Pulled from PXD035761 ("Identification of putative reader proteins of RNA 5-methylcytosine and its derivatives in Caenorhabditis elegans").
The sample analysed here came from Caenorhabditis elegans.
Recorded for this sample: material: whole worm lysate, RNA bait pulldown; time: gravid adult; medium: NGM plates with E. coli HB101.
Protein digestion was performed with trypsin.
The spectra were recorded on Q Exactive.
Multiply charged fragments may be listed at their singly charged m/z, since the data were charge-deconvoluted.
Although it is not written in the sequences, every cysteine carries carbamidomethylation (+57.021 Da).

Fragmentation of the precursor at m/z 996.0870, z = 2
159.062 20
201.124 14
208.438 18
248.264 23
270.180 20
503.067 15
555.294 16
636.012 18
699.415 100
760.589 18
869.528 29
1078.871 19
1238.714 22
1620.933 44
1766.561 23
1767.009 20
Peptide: GIVTPTAIQIQGIPVALSGR
Confidence: 0.90
Competing matches: none found
Modified residues: none; Molecular formula: C89H155N25O26; Explained intensity: 55%; Bond coverage: 5 of 19; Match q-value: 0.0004; Measured neutral mass: 1990.159 Da
Assignments: 201.124 int. VT; 270.180 b3; 699.415 y7; 869.528 y9; 1238.714 y12; 1620.933 y16